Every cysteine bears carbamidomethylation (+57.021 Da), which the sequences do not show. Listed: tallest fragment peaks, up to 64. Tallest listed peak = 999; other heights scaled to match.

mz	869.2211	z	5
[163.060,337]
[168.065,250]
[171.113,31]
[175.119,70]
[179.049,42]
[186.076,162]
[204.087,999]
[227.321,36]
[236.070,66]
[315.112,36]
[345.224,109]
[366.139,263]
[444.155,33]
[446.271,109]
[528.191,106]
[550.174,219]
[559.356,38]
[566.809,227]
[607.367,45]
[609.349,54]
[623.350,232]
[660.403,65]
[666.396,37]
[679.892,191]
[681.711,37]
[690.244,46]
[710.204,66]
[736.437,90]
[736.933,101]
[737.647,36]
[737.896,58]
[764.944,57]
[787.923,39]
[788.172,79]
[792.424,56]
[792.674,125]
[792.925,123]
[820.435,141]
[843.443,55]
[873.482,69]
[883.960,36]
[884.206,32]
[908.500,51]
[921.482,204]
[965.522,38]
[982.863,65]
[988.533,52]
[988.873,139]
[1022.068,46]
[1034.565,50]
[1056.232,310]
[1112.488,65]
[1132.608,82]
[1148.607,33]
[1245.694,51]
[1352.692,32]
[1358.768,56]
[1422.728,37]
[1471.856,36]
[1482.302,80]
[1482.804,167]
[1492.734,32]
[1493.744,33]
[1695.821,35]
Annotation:
y1 +R	175.119
y3 +GL	345.224
y4 +T	446.271
y5 +L	559.356
y6 +T	660.403
y7 +C	820.435
y8 +T	921.482
y9 +L	1034.565
y10 +N	1148.607
y14	1492.734
b5	607.367
b10	1132.608
b10²⁺	566.809
b11 +L	1245.694
b11²⁺	623.350
b12 +L	1358.768
b12²⁺	679.892
b13 +L	1471.856
b13²⁺	736.437
b14²⁺ +G	764.944
b17²⁺ +SEA	908.500
b18²⁺ +N	965.522
b19²⁺ +L	1022.068
b19³⁺	681.711
HexNAc-2H2O	168.065
HexNAc-H2O	186.076
HexNAc	204.087
HexHexNAc	366.139
Hex2HexNAc	528.191
Y1⁴⁺	792.424
Y0³⁺	988.533
Y1³⁺	1056.232
Y0²⁺	1482.302
internal-LG	171.113
b13²⁺ M+1	736.933
Y1⁴⁺ M+1	792.674
Y1⁴⁺ M+2	792.925
Y0³⁺ M+1	988.873
Y0²⁺ M+1	1482.804
y14 M+1	1493.744
First choice: LSLHRPALEDLLLGSEAN(+1378.48)LTCTLTGLR - 90%
Modifications: an N-glycan of composition HexNAc2Hex6 on N18
Precursor mass error: +0.6 ppm
Explained intensity: 76%
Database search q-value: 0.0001
Measured neutral mass: 4341.069 Da

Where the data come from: Sample details: material: plasma. Digestion enzyme: trypsin. Fragmentation: HCD.